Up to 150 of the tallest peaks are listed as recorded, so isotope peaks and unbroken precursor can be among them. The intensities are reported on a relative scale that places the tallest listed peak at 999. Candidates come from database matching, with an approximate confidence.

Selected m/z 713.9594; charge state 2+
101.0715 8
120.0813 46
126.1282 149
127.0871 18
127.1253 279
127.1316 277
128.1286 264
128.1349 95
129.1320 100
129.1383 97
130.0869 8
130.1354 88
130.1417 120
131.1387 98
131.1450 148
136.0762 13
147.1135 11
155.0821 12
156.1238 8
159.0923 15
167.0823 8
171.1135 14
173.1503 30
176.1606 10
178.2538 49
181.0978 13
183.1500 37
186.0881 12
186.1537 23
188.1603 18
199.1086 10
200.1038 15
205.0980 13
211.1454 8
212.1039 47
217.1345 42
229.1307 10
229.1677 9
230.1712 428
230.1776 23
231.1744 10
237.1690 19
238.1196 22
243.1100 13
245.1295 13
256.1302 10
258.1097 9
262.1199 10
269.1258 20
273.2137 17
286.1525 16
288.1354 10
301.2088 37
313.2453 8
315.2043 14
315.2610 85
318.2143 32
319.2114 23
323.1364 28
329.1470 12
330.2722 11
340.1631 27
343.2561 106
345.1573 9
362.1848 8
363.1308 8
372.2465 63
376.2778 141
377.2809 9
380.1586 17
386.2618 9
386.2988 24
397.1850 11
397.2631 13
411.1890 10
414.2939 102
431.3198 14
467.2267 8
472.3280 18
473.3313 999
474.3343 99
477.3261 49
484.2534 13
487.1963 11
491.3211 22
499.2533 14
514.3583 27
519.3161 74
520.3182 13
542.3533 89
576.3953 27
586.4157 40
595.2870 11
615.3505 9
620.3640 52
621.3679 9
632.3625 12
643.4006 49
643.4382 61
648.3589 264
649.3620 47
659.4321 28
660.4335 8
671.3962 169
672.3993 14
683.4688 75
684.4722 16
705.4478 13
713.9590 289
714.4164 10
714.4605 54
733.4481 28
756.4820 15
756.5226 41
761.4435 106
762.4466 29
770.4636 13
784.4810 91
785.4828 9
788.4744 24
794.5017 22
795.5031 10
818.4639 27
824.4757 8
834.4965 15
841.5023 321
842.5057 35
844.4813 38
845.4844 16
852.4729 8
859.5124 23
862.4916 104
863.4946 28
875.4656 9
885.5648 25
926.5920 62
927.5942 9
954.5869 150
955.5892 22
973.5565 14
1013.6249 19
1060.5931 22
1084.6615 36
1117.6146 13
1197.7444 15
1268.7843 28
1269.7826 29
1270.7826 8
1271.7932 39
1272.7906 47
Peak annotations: 376.2778 y1, 473.3313 y2, 586.4157 y3, 643.4382 y4, 756.5226 y5, 885.5648 y6, 1013.6249 y7, 1084.6615 y8, 343.2561 b1, 414.2939 b2, 542.3533 b3, 671.3962 b4, 784.4810 b5, 841.5023 b6, 954.5869 b7, 824.4757 b6-NH3, 315.2610 a1, 386.2988 a2, 514.3583 a3, 643.4006 a4, 756.4820 a5, 926.5920 a7, 705.4478 prec-NH3++, 713.9590 prec++, 171.1135 int LG, 183.1500 int IP-CO, 200.1038 int AQ, 211.1454 int IP, 258.1097 int QE, 329.1470 int AQE, 101.0715 immonium Q, 230.1712 whole tag, 126.1282 reporter, 127.1253 reporter, 127.1316 reporter, 128.1286 reporter, 128.1349 reporter, 129.1320 reporter, 129.1383 reporter, 130.1354 reporter, 130.1417 reporter, 131.1387 reporter, 131.1450 reporter, 231.1744 whole tag 13C, 377.2809 y1 13C, 474.3343 y2 13C, 672.3993 b4 13C, 714.4605 prec++ 13C, 785.4828 b5 13C, 842.5057 b6 13C, 927.5942 a7 13C, 955.5892 b7 13C
Interpretation: [+229.1629]-LAQELGIPK[+229.1629]
Confidence: 99%
Modified residues: a TMT 6/10/11-plex tag on the N-terminus and a TMT 6/10/11-plex tag on K9
Molecular formula: C60[13C]8H117N13[15N]2O17
Error: +5.7 ppm
Share of listed intensity explained: 69%
Cleavages seen: 8 of 8
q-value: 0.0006
Species: Desulfitobacterium hafniense
Measured neutral mass: 1425.904 Da
Likely co-fragmented peptide: [+229.1629]-AAFEITPTGPNQPIPK[+229.1629] [z=3] - 372.2465 b2, 519.3161 b3, 648.3589 b4, 683.4688 y4, 761.4435 b5, 862.4916 b6, 1060.5931 b8, 1117.6146 b9

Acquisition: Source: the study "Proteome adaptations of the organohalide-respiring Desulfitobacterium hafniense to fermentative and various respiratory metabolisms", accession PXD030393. Biological source: Desulfitobacterium hafniense DCB-2. Experimental condition: strain: DCB-2; material: cells; extract: OFF-Gel peptide fraction; fraction: 06. Digestion: trypsin. Instrument = Orbitrap Fusion Lumos; fragmentation = HCD.